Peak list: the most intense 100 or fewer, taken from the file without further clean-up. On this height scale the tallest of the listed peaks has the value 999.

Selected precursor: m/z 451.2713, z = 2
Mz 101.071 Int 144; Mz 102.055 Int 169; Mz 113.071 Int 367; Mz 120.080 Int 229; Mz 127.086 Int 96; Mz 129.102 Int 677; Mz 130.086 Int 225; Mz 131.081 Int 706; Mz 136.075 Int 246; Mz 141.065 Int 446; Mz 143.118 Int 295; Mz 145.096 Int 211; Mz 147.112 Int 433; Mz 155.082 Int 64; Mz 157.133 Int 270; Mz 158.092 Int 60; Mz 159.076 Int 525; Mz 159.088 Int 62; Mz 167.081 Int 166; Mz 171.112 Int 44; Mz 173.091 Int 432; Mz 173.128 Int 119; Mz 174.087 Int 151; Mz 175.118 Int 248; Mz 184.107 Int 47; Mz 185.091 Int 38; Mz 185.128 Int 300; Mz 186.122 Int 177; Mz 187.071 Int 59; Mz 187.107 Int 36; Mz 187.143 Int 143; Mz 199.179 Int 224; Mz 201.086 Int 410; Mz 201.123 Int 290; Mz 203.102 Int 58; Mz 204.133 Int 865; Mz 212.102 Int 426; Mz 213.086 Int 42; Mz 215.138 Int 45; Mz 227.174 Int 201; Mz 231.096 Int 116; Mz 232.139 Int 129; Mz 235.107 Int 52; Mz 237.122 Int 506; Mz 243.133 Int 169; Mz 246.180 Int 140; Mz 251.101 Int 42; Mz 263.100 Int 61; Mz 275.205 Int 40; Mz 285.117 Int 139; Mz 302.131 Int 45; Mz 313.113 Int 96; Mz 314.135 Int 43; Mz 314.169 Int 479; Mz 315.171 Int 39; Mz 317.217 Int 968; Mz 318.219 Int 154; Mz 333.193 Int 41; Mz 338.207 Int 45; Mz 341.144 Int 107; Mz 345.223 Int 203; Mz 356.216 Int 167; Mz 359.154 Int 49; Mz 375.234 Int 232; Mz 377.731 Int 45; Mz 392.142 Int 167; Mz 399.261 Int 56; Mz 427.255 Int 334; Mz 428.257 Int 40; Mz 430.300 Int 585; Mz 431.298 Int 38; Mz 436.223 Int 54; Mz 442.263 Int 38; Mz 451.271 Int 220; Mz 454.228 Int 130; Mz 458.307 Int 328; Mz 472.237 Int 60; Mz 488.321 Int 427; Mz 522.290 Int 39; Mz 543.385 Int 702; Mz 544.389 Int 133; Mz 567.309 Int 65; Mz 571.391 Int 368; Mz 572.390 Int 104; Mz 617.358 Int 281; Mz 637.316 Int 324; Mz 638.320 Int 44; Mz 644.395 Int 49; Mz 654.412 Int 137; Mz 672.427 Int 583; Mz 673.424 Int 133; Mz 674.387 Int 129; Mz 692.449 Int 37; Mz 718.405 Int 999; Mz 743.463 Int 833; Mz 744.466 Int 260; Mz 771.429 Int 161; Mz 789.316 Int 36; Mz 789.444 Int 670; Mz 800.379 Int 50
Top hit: GTAEIIIGK (prob. 99%)
Molecular formula: C40H72N10O13
Error: +0.0 ppm
Species: Vibrio cholerae
Precursor neutral mass: 900.528 Da
Order taken from the database: G1-T2
Fragment assignments: 102.055 immonium E, 129.102 y1-H2O, 130.086 y1-NH3, 131.081 a2, 141.065 b2-H2O, 147.112 y1, 159.076 b2, 186.122 y2-H2O, 187.107 y2-NH3, 204.133 y2, 212.102 b3-H2O, 302.131 int. TAE, 314.169 int. AEI, 315.171 int. AEI isotope, 317.217 y3, 318.219 y3 isotope, 338.207 int. EII-H2O, 341.144 b4-H2O, 356.216 int. EII, 359.154 b4, 427.255 int. AEII, 428.257 int. AEII isotope, 430.300 y4, 442.263 prec-H2O 2+, 451.271 prec 2+, 454.228 b5-H2O, 472.237 b5, 543.385 y5, 544.389 y5 isotope, 567.309 b6-H2O, 654.412 y6-H2O, 672.427 y6, 743.463 y7, 744.466 y7 isotope

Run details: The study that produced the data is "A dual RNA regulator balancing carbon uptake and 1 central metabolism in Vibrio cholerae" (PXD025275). Taxon: Vibrio cholerae O1 biovar El Tor str. N16961. Sample conditions: material: cell lysate immunoprecipitate; genotype: wild type with SPA-tagged vcdP over-expression plasmid; treatment: anti-FLAG pull-down; medium: LB; time: mid-log phase. Enzymatic digestion was performed using trypsin. Setup: Q Exactive Plus, HCD.